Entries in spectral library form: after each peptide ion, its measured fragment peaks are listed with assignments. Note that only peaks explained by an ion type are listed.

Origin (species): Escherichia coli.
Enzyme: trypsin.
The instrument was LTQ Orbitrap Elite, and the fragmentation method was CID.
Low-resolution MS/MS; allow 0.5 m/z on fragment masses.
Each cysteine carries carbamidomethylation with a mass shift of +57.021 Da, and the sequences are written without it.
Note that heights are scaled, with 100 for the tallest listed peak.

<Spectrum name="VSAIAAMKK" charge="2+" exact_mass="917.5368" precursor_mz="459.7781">
<MZ>146.94 158.97 168.92 186.96 239.99 257.16 257.99 366.68 371.27 406.15 410.11 424.15 425.17 442.12 443.30 450.77 477.19 548.24 549.42 661.33 732.37 733.44 819.36 820.33</MZ>
<relInt>19.9 34.8 28.5 33.4 70.7 7.9 20.3 5.5 5.3 9.1 11.0 53.1 20.9 100.0 26.0 12.9 30.1 98.0 27.6 44.6 51.5 10.3 20.5 8.8</relInt>
<ann>"y1" "a2" "b2-H2O" "b2" "b3-H2O" "y2-H2O" "b3" "y7++" "b4" "y3" "y8++" "b5-H2O" "b5-H2O iso1" "b5" "b5 iso1" "p-H2O++" "y4" "y5" "y5 iso1" "y6" "y7" "y7 iso1" "y8" "y8 iso1"</ann>
</Spectrum>
P(correct): 99%

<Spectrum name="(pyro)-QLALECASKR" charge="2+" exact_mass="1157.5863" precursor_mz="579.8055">
<MZ>175.05 295.94 303.09 390.04 409.16 443.17 461.12 538.23 570.62 621.19 622.14 733.20 750.25 751.16</MZ>
<relInt>30.8 20.3 30.9 48.5 45.5 22.7 35.9 23.0 56.8 96.8 30.5 18.9 100.0 45.9</relInt>
<ann>"y1" "b3" "y2" "y3" "b4" "y4-H2O" "y4" "b5" "p-H2O++" "y5" "y5 iso1" "y6-NH3" "y6" "y6 iso1"</ann>
</Spectrum>
P(correct): 99%

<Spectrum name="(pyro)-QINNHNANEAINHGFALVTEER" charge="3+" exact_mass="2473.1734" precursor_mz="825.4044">
<MZ>304.17 339.19 534.09 535.10 545.33 562.32 633.36 693.27 704.39 746.39 747.47 817.42 865.09 964.53 1018.37 1019.40 1021.56 1022.42 1089.44 1090.44 1158.66 1202.57 1272.54</MZ>
<relInt>49.6 9.3 30.7 9.2 14.8 10.9 21.5 7.8 15.7 36.1 22.1 28.8 10.5 15.7 18.3 11.2 100.0 65.3 27.0 8.6 17.5 17.8 11.3</relInt>
<ann>"y2" "b3" "y4" "y4 iso1" "b10++" "a5" "y5" "y12++" "b6" "y6" "y6 iso1" "y7" "b16++" "y8" "b9" "b9 iso1" "y9" "y9 iso1" "b10" "b10 iso1" "y10" "b11" "y11"</ann>
</Spectrum>
P(correct): 99%

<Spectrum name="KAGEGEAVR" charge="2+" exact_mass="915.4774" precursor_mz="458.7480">
<MZ>156.98 157.90 174.96 182.93 200.02 229.05 345.18 368.12 386.05 531.18 532.28 572.09 660.13 717.17 718.24 742.21 743.36 788.21 789.37</MZ>
<relInt>4.9 20.4 59.1 11.1 13.9 6.3 16.1 6.8 11.4 46.3 8.6 13.8 11.9 79.6 22.7 12.5 6.3 100.0 39.0</relInt>
<ann>"y1-H2O" "y1-NH3" "y1" "b2-NH3" "b2" "a3" "y3" "b4-H2O" "b4" "y5" "y5 iso1" "b6" "y6" "y7" "y7 iso1" "b8" "b8 iso1" "y8" "y8 iso1"</ann>
</Spectrum>
P(correct): 99%

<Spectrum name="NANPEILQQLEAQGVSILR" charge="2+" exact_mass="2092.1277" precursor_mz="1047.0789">
<MZ>401.30 488.22 489.19 509.21 526.34 587.65 622.31 639.24 644.37 645.32 735.41 752.43 753.47 772.37 843.46 844.54 880.53 897.45 972.52 973.56 1008.38 1085.58 1086.58 1104.44 1121.68 1213.88 1214.75 1250.62 1251.73 1321.80 1322.83 1324.78 1341.77 1342.69 1437.75 1449.78 1450.72 1454.71 1455.86 1588.75 1605.63 1606.55 1692.74 1794.18 1918.96</MZ>
<relInt>7.0 67.3 19.5 6.3 8.2 6.8 10.5 13.4 100.0 24.3 8.6 24.8 6.8 60.2 60.3 25.6 16.2 31.8 49.7 28.8 15.9 27.9 20.6 10.6 12.6 28.2 20.6 26.4 11.4 18.6 8.2 10.5 33.0 22.0 7.5 32.6 20.2 30.5 24.0 6.7 31.8 15.4 7.5 21.4 10.4</relInt>
<ann>"y3" "y4" "y4 iso1" "b5-NH3" "b5" "y5" "b6-NH3" "b6" "y6" "y6 iso1" "b7-NH3" "b7" "b7 iso1" "y7" "y8" "y8 iso1" "b8" "y16++" "y9" "y9 iso1" "b9" "y10" "y10 iso1" "b10-NH3" "b10" "y11" "y11 iso1" "b11" "b11 iso1" "b12" "b12 iso1" "y12-NH3" "y12" "y12 iso1" "y13-NH3" "b13" "b13 iso1" "y13" "y13 iso1" "b15-NH3" "b15" "b15 iso1" "b16" "y16" "b18"</ann>
</Spectrum>
P(correct): 99%